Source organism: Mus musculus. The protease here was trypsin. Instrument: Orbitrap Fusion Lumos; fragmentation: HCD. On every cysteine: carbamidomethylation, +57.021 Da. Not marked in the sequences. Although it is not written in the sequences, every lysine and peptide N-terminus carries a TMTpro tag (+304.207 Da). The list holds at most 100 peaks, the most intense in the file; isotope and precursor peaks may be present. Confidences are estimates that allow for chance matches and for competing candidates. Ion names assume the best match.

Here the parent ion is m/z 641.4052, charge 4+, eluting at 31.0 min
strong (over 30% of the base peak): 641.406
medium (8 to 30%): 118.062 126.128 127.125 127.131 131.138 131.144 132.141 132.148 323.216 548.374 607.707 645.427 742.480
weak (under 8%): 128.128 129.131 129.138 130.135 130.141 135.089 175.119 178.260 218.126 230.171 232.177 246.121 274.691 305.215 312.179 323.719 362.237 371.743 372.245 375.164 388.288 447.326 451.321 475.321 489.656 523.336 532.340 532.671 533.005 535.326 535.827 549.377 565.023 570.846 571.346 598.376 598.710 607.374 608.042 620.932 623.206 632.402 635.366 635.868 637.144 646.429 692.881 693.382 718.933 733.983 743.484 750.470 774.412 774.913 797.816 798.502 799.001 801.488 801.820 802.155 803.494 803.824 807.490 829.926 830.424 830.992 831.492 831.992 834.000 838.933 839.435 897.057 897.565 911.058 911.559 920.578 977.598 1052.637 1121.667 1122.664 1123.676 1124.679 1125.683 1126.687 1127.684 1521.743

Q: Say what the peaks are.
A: 451.321 y1, 548.374 y2, 274.691 y2^2, 645.427 y3, 323.216 y3^2, 742.480 y4, 371.743 y4^2, 620.932 b3^2, 733.983 b5^2, 489.656 b5^3, 798.502 b6^2, 532.671 b6^3, 565.023 b7^3, 911.058 b8^2, 607.707 b8^3, 637.144 precursor-NH3^4, 305.215 cleaved tag, 126.128 reporter, 127.125 reporter, 127.131 reporter, 128.128 reporter, 129.131 reporter, 129.138 reporter, 130.135 reporter, 130.141 reporter, 131.138 reporter, 131.144 reporter, 132.141 reporter, 132.148 reporter, 323.719 y3^2 isotope, 372.245 y4^2 isotope, 533.005 b6^3 isotope, 549.377 y2 isotope, 608.042 b8^3 isotope, 646.429 y3 isotope, 743.484 y4 isotope, 799.001 b6^2 isotope, 911.559 b8^2 isotope

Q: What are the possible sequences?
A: AKKPEEPQPPPK (prob. 0.90)

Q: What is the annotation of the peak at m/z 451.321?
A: The peak at m/z 451.321 is the ion y1, which here means the last residue (K), charge 1+.

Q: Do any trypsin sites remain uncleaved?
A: Count: 1. Location: after K2.